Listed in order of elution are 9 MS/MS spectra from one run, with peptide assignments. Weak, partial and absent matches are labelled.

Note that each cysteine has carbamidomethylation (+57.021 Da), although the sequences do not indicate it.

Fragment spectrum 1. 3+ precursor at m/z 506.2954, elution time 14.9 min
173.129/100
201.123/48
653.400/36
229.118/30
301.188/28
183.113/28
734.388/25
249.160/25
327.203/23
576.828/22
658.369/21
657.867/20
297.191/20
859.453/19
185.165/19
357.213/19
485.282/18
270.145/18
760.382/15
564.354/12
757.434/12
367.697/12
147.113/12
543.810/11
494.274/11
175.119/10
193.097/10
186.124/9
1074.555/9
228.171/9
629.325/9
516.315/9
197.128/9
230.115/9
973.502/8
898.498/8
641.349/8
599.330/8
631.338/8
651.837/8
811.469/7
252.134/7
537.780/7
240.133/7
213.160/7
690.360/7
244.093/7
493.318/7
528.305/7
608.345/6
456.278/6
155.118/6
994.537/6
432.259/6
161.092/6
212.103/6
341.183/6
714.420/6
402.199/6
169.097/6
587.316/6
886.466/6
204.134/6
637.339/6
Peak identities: y1 (147.113), a2 (173.129), b2-H2O (183.113), y2-H2O (186.124), b2 (201.123), y2 (204.134), y3 (301.188), internal EVK (357.213), internal VEVK (456.278), y9²⁺ (494.274), y5 (516.315), b5 (528.305), y10²⁺ (543.810), y6 (631.338), y12²⁺ (657.867), y12²⁺ 13C (658.369), y7 (760.382), y8 (859.453)
Best candidate: TVVEVKVEDSKPGK selected as M+2 - 90%
Share of listed intensity explained: 42%
Precursor neutral mass: 1515.864 Da (M+2 peak)
Order taken from the database: T1-V2, V3-E4, S10-K11

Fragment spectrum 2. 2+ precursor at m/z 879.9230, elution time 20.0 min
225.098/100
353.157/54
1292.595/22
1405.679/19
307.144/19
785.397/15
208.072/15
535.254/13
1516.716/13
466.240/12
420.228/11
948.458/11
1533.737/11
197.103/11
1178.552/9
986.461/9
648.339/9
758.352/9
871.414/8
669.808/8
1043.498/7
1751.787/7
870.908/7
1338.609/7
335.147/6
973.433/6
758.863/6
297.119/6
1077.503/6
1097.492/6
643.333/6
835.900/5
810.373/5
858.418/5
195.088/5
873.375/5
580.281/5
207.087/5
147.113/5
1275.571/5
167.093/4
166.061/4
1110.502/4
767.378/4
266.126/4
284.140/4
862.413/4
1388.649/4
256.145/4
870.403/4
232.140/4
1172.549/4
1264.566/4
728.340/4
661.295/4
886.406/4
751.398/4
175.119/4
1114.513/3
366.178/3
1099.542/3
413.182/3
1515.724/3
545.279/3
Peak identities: y1 (147.113), a2 (197.103), b2-H2O (207.087), b2 (225.098), internal HQ (266.126), y2 (307.144), b3-H2O (335.147), b3 (353.157), internal HLD (366.178), y3 (420.228), b4 (466.240), y4 (535.254), b5 (580.281), y5 (648.339), b11-NH3²⁺ (661.295), b11²⁺ (669.808), y12-NH3²⁺ (758.863), y12²⁺ (767.378), y6 (785.397), b7 (810.373), y13²⁺ (835.900), precursor-NH3²⁺ (870.908), precursor-NH3²⁺ 13C (871.414), y7 (948.458), b8 (973.433), y8 (1077.503), b9 (1110.502), y9 (1178.552), y10-NH3 (1275.571), y10 (1292.595), b11 (1338.609), y11-NH3 (1388.649), y11 (1405.679), y12-H2O (1515.724), y12-NH3 (1516.716), y12 (1533.737)
Best candidate: SHQINTEYHLDLCK selected as M+1 - 99%
Share of listed intensity explained: 75%
Precursor neutral mass: 1757.831 Da (M+1 peak)
Order taken from the database: none

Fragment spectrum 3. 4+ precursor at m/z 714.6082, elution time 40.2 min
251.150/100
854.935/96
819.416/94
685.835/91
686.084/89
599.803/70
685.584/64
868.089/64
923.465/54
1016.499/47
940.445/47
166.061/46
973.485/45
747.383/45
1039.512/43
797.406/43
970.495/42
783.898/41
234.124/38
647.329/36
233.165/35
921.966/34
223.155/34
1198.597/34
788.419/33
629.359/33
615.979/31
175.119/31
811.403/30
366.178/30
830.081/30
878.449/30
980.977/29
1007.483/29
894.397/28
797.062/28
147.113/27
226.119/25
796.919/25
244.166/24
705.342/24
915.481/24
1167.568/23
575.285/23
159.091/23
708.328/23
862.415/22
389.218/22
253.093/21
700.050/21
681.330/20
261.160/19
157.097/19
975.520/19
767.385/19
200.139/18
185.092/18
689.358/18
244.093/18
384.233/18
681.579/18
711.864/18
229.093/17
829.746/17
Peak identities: y1 (175.119), a2 (223.155), b2 (251.150), b3 (366.178), y17³⁺ (615.979), y25⁴⁺ (685.584), y25⁴⁺ 13C (685.835), y25⁴⁺ 13C2 (686.084), b6 (708.328), y14²⁺ (783.898), y15²⁺ (819.416), y23³⁺ (829.746), y23³⁺ 13C (830.081), y16²⁺ (854.935), y24³⁺ (868.089), y17²⁺ (923.465), y18²⁺ (980.977), b9 (1007.483), y19²⁺ (1016.499)
Best candidate: LHDVNELADHAASAFETVRDINTASR selected as M+3 - 90%
Share of listed intensity explained: 44%
Precursor neutral mass: 2854.404 Da (M+3 peak)
Order taken from the database: V4-E6, S13-S25

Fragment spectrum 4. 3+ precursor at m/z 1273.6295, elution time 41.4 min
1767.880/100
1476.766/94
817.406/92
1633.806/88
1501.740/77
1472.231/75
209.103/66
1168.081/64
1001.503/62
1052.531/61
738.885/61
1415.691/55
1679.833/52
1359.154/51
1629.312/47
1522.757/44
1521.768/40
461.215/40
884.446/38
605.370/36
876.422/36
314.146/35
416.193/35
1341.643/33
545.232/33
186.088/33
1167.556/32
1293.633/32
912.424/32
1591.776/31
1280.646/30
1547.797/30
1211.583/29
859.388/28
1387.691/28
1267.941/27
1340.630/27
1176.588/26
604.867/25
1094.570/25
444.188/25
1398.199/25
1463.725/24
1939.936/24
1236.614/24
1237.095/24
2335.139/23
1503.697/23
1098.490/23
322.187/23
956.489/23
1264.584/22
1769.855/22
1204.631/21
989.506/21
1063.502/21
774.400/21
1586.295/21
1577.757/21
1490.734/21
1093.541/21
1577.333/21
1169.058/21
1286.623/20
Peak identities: internal AN (186.088), b4 (314.146), internal HIA (322.187), b5-NH3 (444.188), b5 (461.215), b6-NH3 (545.232), y13²⁺ (738.885), y14²⁺ (774.400), b9-NH3 (859.388), b9 (876.422), y16²⁺ (884.446), b10 (989.506), y9 (1052.531), y10 (1167.556), y22²⁺ (1168.081), b24-H2O²⁺ (1211.583), y23²⁺ (1236.614), y11 (1280.646), y24²⁺ (1293.633), y25²⁺ (1359.154), y26²⁺ (1415.691), y27-NH3²⁺ (1463.725), y27²⁺ (1472.231), y13 (1476.766), y28²⁺ (1521.768), y14 (1547.797), y30²⁺ (1629.312), y31²⁺ (1679.833), y16 (1767.880), y18 (1939.936), y22 (2335.139)
Best candidate: GAANFTSQVIIMNHPGQIGN[+0.9840]GYAPVLDCHTSHIAVK - 90%
Mass error: -0.0 ppm
Share of listed intensity explained: 54%
Precursor neutral mass: 3817.867 Da
Order taken from the database: G1-N4, S7-Q8, P15-I18, G19-N20, G21-Y22, P24-V25, C28-K36

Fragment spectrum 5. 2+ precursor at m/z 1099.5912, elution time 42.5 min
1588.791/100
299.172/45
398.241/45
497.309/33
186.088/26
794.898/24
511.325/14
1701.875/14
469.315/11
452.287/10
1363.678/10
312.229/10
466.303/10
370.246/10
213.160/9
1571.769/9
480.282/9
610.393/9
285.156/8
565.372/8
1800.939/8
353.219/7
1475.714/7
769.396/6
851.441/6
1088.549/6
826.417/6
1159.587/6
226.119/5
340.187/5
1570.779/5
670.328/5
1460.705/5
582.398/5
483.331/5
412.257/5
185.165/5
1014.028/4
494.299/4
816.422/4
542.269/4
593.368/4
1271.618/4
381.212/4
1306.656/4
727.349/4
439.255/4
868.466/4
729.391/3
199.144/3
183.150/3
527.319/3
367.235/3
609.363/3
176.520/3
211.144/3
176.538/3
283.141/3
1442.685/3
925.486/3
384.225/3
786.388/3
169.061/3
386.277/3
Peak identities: none
Best candidate: unassigned
Precursor neutral mass: 2197.168 Da

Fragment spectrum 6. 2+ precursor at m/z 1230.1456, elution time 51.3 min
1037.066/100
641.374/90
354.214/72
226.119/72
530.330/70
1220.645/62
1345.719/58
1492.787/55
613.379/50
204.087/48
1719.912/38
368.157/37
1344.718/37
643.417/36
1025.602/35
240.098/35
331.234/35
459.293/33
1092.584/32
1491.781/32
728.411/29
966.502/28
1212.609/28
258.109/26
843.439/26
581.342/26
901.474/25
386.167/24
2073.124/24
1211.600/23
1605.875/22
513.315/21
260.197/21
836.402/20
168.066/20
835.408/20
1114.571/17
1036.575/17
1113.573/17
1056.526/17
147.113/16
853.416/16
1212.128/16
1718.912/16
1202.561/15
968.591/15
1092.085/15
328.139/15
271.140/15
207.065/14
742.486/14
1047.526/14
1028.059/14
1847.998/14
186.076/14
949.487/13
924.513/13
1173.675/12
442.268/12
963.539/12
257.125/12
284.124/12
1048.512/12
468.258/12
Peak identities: y1 (147.113), b2-H2O (240.098), b2 (258.109), y2 (260.197), internal AQA (271.140), internal GPE (284.124), y3 (331.234), internal PQK (354.214), b3-H2O (368.157), b3 (386.167), y4-NH3 (442.268), y4 (459.293), internal PQKN (468.258), y5 (530.330), internal PQKNI (581.342), y6 (643.417), internal PQKNIF (728.411), y7 (742.486), b7-H2O (835.408), b7 (853.416), b8 (966.502), y10 (1025.602), y19-NH3²⁺ (1028.059), y20-NH3²⁺ (1092.085), y20-NH3²⁺ 13C (1092.584), b9 (1113.573), b9 13C (1114.571), y13 (1344.718), y13 13C (1345.719), y14 (1491.781), y14 13C (1492.787), y16 (1718.912), y16 13C (1719.912)
Best candidate: EQQPQKNIFN[+0.9840]GFGPEVIAQALK selected as M+2 - 90%
Share of listed intensity explained: 53%
Precursor neutral mass: 2458.277 Da (M+2 peak)
Order taken from the database: E1-Q2, P4-K6, N10-F12, G13-E15

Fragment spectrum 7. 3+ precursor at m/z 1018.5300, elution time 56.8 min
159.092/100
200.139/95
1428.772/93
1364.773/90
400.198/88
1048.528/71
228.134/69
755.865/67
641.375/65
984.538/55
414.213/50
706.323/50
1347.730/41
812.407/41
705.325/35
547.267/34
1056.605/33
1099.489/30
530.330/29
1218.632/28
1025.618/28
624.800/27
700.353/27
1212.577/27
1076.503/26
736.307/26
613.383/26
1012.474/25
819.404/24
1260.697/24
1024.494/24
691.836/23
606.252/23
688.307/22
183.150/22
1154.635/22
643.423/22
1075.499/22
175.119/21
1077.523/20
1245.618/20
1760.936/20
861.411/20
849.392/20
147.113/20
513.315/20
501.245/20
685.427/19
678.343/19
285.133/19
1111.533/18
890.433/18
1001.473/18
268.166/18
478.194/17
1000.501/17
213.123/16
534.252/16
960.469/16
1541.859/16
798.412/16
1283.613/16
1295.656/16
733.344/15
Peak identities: immonium W (159.092), y1 (175.119), internal PIG (268.166), b3 (400.198), internal WQV (414.213), b4 (547.267), b11²⁺ (691.836), b5 (733.344), b12²⁺ (755.865), b13²⁺ (812.407), b6 (861.411), b7 (960.469), y9 (1048.528), b8 (1075.499), b8 13C (1076.503), y11-CH4SO (1154.635), y11 (1218.632), y13-CH4SO (1364.773), y13 (1428.772), y14 (1541.859)
Best candidate: VYHFWQVDLGHQLPIGLPNIM[+15.9949]MAVTR selected as M+2 - 50%; else VYHFWQVDLGHQLPIGLPNIMM[+15.9949]AVTR selected as M+2 - 45%
Source protein: Oil body-associated protein 1A (OBAP1A, Q9ZVY7)
Protein positions: 148-173
Taxon: Arabidopsis thaliana
Precursor neutral mass: 3052.568 Da (M+2 peak)

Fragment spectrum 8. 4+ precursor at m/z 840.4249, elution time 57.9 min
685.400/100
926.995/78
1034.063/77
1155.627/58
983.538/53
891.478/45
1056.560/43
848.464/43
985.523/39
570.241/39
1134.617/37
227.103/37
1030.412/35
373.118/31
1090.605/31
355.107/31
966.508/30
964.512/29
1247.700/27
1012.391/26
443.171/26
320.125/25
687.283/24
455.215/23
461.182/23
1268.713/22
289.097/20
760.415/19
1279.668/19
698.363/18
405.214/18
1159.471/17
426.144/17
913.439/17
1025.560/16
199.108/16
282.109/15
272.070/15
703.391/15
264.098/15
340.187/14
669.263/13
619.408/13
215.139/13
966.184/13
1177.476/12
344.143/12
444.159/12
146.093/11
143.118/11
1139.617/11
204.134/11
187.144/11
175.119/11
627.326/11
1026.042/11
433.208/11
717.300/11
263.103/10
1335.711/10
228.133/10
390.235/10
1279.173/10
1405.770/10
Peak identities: y1 (175.119), internal LT-CO (187.144), internal PE-CO (199.108), internal LT (215.139), internal PE (227.103), internal IN (228.133), internal DF (263.103), b2-NH3 (272.070), b2 (289.097), internal PEL (340.187), internal LDD (344.143), b3-NH3 (373.118), b4-H2O (443.171), b4-NH3 (444.159), internal PELD (455.215), b4 (461.182), internal PELDD (570.241), b6-H2O (669.263), y6 (685.400), b6 (687.283), y12²⁺ (703.391), y13²⁺ (760.415), y7 (848.464), y15²⁺ (891.478), y16²⁺ (926.995), y17²⁺ (983.538), y8 (985.523), b9 (1030.412), y18²⁺ (1034.063), y9 (1056.560), y19²⁺ (1090.605), y10 (1155.627), b10-H2O (1159.471), b10 (1177.476), y11 (1268.713), y22²⁺ (1279.173), y22²⁺ 13C (1279.668), y23²⁺ (1335.711), y12 (1405.770)
Best candidate: QCTAPELDDFLTLAVYNHIVAHYPINVSR selected as M+2 - 99%
Share of listed intensity explained: 71%
Precursor neutral mass: 3357.670 Da (M+2 peak)
Order taken from the database: Q1-C2, T3-A4, P5-E6, V15-Y16, P24-S28

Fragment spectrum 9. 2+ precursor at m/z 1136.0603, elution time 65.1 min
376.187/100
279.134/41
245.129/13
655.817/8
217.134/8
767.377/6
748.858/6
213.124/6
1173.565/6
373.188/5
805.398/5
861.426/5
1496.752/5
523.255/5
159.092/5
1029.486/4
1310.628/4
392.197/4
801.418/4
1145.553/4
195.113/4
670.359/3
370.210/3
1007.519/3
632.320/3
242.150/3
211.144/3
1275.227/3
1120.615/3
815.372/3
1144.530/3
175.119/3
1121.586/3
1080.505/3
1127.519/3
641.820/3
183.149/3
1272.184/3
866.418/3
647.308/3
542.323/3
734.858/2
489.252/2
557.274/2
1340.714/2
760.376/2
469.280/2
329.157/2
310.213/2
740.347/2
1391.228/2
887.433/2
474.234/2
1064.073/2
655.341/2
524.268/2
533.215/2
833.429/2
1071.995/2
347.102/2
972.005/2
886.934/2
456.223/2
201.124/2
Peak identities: internal IP-CO (183.149), internal PP (195.113), internal IP (211.144), internal PF-CO (217.134), b2 (242.150), internal PF (245.129), y2 (279.134), internal GEC (347.102), b3 (370.210), internal PFQ (373.188), y3 (376.187), internal PFF (392.197), b4 (469.280), internal PFQT (474.234), internal PFFP (489.252), y4 (523.255), internal CPFQ (533.215), b6 (655.341), y6 (767.377), b7 (815.372)
Best candidate: IQQVGECPFQTTIPFFPPY selected as M+2 - 98%
Share of listed intensity explained: 61%
Precursor neutral mass: 2270.106 Da (M+2 peak)
Order taken from the database: I1-Q2, G5-E6, P8-I13, P14-F15, P18-Y19

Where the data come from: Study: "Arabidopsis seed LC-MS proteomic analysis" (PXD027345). Sample: Arabidopsis thaliana. Recorded for this sample: strain: Columbia-0; material: germinating seeds; genotype: wild type; extract: total protein, chloroform/methanol precipitation, tryptic digest. Protease: trypsin. Mass spectrometer: Q Exactive HF. Fragmentation method: HCD.